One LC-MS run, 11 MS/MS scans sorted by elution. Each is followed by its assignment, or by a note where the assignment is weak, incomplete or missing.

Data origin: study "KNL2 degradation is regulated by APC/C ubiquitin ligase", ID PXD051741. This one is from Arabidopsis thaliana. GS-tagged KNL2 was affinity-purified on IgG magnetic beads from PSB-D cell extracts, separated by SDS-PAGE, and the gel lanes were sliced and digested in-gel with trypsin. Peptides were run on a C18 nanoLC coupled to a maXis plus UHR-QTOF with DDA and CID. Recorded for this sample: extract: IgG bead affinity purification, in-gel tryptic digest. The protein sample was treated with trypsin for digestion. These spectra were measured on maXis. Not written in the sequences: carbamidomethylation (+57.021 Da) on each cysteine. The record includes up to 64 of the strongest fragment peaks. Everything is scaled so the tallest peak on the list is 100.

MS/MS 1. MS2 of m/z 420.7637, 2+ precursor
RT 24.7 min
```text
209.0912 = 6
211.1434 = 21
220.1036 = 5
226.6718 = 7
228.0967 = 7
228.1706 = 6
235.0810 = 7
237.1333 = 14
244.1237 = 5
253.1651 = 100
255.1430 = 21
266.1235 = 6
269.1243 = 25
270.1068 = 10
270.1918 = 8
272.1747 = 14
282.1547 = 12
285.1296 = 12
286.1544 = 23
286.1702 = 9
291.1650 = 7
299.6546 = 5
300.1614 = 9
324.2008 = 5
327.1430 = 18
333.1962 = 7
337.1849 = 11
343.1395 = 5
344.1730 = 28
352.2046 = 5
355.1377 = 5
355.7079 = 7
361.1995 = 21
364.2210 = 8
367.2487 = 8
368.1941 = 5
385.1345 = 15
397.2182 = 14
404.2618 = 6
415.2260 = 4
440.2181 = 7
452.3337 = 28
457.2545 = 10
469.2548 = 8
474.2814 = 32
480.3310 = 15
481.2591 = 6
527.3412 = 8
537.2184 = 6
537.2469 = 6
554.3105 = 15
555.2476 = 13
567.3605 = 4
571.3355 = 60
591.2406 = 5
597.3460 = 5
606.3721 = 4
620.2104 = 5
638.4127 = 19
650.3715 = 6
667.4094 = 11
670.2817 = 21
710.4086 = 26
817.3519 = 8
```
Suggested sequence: not identified

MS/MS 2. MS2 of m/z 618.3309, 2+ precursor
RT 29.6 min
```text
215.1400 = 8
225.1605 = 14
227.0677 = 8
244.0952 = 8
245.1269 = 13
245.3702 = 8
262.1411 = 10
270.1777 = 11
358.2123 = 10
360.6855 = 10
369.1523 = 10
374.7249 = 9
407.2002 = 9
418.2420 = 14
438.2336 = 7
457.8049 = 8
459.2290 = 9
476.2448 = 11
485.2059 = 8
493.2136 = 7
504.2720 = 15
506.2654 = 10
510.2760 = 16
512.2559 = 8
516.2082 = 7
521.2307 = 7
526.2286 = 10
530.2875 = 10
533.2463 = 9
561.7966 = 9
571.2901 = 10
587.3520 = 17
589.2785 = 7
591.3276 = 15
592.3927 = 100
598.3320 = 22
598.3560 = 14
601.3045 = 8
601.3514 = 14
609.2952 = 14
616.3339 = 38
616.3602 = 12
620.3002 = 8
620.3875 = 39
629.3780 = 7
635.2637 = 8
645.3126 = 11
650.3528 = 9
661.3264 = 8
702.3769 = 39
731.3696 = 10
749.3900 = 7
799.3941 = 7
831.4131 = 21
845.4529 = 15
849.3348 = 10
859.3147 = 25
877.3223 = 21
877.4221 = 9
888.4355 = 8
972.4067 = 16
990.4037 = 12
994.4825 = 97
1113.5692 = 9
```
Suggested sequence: none found

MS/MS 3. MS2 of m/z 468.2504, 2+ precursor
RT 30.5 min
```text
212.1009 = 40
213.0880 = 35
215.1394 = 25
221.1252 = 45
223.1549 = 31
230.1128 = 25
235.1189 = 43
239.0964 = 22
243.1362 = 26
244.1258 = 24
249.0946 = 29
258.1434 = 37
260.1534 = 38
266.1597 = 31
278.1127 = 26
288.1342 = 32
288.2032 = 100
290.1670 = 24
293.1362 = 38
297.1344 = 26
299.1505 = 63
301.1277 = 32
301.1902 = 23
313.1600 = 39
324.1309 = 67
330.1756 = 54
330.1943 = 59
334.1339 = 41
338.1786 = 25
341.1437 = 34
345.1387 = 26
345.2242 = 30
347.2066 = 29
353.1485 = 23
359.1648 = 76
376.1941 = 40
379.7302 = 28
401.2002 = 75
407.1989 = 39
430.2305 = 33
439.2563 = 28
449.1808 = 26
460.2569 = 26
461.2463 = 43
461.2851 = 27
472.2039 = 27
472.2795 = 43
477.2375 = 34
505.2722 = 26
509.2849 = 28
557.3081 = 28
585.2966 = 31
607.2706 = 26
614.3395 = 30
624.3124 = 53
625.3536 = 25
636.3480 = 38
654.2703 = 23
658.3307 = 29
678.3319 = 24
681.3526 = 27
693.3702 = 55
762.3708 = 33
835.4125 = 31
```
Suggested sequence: LEGFISNR [tentative]
Explained peaks:
215.1394 a2
243.1362 b2
338.1786 y6-H2O^2
359.1648 y3-NH3
376.1941 y3
636.3480 y5
693.3702 y6

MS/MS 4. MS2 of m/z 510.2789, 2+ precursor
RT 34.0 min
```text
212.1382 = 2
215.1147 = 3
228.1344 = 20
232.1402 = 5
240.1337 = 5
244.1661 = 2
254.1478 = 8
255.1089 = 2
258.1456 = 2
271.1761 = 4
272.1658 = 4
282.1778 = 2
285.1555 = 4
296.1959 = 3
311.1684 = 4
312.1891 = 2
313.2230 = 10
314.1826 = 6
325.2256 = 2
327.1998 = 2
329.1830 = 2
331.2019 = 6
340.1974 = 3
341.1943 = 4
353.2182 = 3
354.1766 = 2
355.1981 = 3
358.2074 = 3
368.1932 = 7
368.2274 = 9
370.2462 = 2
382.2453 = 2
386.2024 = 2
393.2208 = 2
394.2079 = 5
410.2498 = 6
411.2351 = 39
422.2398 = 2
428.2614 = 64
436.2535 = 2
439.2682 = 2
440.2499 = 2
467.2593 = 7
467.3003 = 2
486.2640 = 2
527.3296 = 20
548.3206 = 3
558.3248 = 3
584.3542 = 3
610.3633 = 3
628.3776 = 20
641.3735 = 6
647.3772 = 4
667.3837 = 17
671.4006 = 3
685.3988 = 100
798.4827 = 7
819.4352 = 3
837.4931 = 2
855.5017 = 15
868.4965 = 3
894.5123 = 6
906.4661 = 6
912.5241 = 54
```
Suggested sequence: no reliable match

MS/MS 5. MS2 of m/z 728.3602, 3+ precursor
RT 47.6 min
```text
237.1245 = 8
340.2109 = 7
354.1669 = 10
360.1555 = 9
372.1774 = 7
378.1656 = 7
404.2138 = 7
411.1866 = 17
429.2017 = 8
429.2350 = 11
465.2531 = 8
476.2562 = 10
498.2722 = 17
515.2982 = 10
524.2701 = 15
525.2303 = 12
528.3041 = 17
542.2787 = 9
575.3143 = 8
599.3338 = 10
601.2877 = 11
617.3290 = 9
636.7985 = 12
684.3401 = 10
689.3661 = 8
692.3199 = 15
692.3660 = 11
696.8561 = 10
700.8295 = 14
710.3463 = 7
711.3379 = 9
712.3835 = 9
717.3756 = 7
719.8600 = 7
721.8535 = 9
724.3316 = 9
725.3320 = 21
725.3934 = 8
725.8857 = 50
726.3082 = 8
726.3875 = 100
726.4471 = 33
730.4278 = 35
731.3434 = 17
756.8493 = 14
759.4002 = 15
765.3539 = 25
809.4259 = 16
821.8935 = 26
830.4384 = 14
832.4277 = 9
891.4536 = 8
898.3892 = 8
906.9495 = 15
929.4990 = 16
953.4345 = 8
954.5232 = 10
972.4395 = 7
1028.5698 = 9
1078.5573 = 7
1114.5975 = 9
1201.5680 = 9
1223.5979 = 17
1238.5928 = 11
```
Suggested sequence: unassigned

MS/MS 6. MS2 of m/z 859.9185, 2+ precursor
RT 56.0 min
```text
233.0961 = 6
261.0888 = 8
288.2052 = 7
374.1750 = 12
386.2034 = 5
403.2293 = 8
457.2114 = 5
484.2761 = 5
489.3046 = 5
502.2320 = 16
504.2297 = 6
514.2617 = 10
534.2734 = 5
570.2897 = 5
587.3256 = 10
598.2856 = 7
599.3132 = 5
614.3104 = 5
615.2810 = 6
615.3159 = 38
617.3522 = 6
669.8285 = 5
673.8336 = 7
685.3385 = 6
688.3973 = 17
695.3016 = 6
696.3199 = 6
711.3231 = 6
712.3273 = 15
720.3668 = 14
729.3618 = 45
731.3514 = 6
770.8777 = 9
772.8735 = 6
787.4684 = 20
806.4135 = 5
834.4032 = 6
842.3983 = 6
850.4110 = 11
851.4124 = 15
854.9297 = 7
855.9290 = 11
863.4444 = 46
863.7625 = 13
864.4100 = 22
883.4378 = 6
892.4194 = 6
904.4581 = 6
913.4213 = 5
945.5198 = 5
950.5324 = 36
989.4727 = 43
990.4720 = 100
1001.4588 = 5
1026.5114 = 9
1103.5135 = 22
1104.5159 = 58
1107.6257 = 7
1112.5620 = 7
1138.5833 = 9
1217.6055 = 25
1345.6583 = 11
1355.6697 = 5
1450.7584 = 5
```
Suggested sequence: unidentified
Seems to contain ions of: MELQLNPGDSVMDIR (2+), giving b2 261.0888, y2 288.2052, b3 374.1750, y3 403.2293, b4 502.2320, y4 534.2734, b5 615.3159, y6 720.3668, b6 729.3618, b8 883.4378, y8 892.4194, y9 989.4727, y10 1103.5135

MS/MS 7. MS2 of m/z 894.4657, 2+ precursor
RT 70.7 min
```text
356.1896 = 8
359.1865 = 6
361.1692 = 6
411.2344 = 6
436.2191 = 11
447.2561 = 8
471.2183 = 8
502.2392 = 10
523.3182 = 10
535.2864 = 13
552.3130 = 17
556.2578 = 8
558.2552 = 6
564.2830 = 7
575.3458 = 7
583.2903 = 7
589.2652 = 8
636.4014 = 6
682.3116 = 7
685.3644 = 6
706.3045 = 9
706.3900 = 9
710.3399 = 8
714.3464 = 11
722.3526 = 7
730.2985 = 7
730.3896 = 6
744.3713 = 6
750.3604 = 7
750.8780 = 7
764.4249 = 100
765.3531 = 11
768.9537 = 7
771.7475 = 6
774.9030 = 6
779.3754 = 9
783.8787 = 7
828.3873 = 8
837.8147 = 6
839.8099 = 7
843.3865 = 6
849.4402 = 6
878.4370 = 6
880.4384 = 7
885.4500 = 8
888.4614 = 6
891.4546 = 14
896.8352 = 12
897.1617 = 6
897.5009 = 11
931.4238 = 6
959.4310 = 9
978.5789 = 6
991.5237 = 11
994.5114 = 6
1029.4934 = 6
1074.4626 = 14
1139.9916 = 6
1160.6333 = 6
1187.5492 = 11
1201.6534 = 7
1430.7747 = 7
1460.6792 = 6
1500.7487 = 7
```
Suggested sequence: unidentified

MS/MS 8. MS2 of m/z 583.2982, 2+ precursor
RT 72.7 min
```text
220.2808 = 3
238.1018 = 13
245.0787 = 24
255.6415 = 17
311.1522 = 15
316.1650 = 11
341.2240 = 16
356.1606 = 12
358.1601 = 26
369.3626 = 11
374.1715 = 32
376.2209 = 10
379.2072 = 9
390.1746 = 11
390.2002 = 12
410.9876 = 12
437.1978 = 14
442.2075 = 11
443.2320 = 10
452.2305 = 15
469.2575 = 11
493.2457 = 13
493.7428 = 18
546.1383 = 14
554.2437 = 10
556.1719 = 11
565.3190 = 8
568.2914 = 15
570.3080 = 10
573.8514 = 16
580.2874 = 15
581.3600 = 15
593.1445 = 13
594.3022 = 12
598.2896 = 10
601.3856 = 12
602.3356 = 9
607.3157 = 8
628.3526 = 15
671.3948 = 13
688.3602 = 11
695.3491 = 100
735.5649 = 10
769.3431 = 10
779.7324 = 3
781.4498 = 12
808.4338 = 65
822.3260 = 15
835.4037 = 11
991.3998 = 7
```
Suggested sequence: unidentified

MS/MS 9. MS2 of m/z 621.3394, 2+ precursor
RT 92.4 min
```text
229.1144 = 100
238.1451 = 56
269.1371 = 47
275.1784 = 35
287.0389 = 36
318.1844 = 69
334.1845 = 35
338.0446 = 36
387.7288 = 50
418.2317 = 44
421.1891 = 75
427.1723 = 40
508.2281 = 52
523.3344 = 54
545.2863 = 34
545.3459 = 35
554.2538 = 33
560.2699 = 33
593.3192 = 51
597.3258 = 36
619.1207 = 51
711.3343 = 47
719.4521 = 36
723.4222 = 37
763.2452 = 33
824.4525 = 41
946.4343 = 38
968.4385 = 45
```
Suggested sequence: unidentified

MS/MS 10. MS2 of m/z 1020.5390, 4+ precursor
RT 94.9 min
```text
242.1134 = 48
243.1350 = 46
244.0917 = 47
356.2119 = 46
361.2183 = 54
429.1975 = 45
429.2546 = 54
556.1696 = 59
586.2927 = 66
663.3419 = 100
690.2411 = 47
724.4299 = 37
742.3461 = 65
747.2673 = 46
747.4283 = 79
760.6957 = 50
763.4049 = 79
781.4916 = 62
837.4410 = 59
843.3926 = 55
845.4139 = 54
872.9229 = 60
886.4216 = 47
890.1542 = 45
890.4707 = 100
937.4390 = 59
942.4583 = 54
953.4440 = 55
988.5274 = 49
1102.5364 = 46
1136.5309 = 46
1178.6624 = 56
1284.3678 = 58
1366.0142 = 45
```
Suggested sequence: none found

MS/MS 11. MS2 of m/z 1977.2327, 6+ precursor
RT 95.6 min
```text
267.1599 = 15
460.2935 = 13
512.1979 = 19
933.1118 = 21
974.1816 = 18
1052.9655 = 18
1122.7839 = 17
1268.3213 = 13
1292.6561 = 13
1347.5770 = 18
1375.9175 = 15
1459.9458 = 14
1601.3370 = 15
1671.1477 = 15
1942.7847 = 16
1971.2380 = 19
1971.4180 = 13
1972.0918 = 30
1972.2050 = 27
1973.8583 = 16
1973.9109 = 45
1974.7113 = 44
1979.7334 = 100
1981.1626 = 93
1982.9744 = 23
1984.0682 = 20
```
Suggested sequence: unassigned